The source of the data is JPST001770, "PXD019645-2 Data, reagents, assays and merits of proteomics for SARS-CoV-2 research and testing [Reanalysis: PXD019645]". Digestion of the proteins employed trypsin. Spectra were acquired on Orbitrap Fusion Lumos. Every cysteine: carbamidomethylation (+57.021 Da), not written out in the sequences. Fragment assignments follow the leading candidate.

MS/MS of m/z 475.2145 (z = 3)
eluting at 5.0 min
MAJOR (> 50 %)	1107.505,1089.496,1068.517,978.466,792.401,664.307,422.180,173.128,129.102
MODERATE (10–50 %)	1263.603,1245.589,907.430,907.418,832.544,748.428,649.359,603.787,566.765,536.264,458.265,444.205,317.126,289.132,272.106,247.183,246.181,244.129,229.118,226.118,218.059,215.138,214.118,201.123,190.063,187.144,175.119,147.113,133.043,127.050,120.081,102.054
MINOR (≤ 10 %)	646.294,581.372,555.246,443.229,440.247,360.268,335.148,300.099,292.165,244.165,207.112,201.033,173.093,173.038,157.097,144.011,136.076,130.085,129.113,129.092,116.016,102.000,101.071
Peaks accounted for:
102.054  imm. E
129.102  int(GV-CO)
129.113  imm. R
133.043  a1
157.097  int(GV)
173.128  int(LS-CO)
175.119  y1
190.063  a2
201.123  int(LS)
218.059  b2
229.118  int(VE)
244.129  int(DK)
289.132  a3
317.126  b3
335.148  y2
422.180  y3
444.205  int(EADK)
603.787  y10 2+
646.294  y5-H2O
664.307  y5
792.401  y6
907.430  y7
978.466  y8
1089.496  b10
1107.505  y9
1245.589  y11-H2O
1263.603  y11
Possible identities:
1. CGVEADKELSCR | 0.99
Theoretical neutral mass: 1422.6231 Da; Bond coverage: 10 of 11; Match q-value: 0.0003; Measured neutral mass: 1422.622 Da; Residues the ladder does not order: E8-L9